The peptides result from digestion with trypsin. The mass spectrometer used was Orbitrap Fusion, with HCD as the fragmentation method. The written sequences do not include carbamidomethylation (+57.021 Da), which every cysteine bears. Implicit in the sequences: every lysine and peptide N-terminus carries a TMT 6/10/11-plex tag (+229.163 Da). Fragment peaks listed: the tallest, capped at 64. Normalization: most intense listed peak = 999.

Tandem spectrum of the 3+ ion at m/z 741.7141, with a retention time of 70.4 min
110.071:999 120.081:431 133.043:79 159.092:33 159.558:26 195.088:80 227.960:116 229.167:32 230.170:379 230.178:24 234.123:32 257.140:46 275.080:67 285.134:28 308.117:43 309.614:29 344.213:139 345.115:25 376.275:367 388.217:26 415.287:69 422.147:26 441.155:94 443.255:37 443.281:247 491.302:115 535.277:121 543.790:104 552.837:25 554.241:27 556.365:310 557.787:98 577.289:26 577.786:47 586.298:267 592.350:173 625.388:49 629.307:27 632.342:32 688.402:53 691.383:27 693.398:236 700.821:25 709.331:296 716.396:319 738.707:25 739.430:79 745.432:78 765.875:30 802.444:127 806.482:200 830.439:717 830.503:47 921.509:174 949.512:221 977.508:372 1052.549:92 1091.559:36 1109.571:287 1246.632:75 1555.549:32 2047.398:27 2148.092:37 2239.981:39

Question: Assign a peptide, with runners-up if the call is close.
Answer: NVLCNFHGMDLTTDK (very high, 99%)

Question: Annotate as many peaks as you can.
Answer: imm(H) (110.071); imm(F) (120.081); imm(C(cam)) (133.043); internal-HG (195.088); cleaved tag (230.170); internal-FH-CO (257.140); internal-CN (275.080); internal-FH (285.134); b1+ (344.213); y1+ (376.275); a2+ (415.287); internal-CNF (422.147); internal-HGMD (441.155); b2+ (443.281); y2+ (491.302); b3+ (556.365); b7++ (557.787); b8-H2O++ (577.289); b8-NH3++ (577.786); b8++ (586.298); y3+ (592.350); a4+ (688.402); y4+ (693.398); b10-NH3++ (700.821); b10++ (709.331); b4+ (716.396); b11++ (765.875); a5+ (802.444); y5+ (806.482); b5+ (830.439); y6+ (921.509); a6+ (949.512); b6+ (977.508); y7+ (1052.549); y8-H2O+ (1091.559); y8+ (1109.571); y9+ (1246.632)